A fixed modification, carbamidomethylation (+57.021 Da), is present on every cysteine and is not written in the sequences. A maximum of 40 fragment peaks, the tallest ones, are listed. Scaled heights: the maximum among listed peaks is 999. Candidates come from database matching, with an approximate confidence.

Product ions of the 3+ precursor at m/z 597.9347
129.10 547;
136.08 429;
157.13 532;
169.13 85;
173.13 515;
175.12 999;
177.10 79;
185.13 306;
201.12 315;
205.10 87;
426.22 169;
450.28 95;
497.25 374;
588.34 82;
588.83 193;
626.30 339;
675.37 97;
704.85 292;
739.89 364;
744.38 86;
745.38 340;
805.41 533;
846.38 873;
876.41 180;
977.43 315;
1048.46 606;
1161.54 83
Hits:
- NGCDAIIAMGYEAGGHR 0.99
Modifications: only the fixed ones
Calculated mass: 1790.7828 Da
Intensity explained: 56%
Cleavages seen: 8 of 16
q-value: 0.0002
Ions assigned: 175.12 = y1, 426.22 = y4, 497.25 = y5, 626.30 = y6, 846.38 = y8, 977.43 = y9, 1048.46 = y10, 1161.54 = y11, 157.13 = int(AI-CO), 185.13 = int(AI), 136.08 = imm Y

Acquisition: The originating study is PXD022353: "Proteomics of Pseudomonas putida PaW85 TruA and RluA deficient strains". Material from Pseudomonas putida KT2440 was analysed. Sample conditions: strain: PaW85 (KT2440 isogenic); material: whole cells; genotype: wild type; medium: M9 glucose + casamino acids; time: mid-log phase. The peptides come from proteins digested with trypsin. Recorded on LTQ Orbitrap XL.